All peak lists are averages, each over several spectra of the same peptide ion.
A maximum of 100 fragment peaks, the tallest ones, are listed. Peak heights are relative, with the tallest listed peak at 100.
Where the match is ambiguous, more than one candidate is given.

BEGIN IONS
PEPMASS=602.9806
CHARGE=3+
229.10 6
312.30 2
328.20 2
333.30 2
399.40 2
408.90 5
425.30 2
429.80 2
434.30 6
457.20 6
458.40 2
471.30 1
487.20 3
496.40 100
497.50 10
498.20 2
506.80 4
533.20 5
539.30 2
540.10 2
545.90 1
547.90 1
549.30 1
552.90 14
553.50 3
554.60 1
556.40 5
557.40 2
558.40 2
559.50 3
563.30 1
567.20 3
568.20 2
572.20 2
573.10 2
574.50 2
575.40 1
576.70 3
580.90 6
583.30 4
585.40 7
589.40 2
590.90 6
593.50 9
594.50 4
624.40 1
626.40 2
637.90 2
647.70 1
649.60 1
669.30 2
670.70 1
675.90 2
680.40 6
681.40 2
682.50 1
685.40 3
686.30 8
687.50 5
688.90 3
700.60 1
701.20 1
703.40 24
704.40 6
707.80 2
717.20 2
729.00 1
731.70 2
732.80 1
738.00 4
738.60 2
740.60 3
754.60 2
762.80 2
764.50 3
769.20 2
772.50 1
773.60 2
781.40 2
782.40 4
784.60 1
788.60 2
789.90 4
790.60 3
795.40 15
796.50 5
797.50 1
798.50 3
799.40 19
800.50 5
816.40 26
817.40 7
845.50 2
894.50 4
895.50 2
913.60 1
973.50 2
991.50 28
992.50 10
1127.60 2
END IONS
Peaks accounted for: y3 +ADK (333.30) | y4 +T (434.30) | y6 +FV (680.40) | y7 +D (795.40) | y8 +V (894.50) | y9 +P (991.50) | y9++ (496.40) | y10++ +L (552.90) | y13++ +EVF (740.60) | y14++ +V (789.90) | b2 +NN (229.10) | b3 +V (328.20) | b4 +E (457.20) | b5 +V (556.40) | b6 +F (703.40) | b7 +L (816.40) | b9++ +PV (506.80) | b11++ +DF (637.90) | b13++ +VT (738.00) | b14++ +A (773.60) | b6-H2O (685.40) | b6-NH3 (686.30) | b7-H2O (798.50) | b7-NH3 (799.40) | b4 iso1 (458.40) | b5 iso1 (557.40) | y6 iso1 (681.40) | b6 iso1 (704.40) | y7 iso1 (796.50) | b7-NH3 iso1 (800.50) | b7 iso1 (817.40) | y9 iso1 (992.50)
Hits:
1. NNVEVFLPVDFVTADK	near certain
Formula: C83H127N19O26; Backbone bonds with an ion: 13 of 15; Source protein: Phosphoglycerate kinase (pgk1, O60101); Protein's organism: Schizosaccharomyces pombe; Order not fixed by the main ion series: D15-K16

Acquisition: Species of origin: Schizosaccharomyces pombe. MS/MS fragmentation: CID. Expect fragment mass errors of up to 0.5 m/z.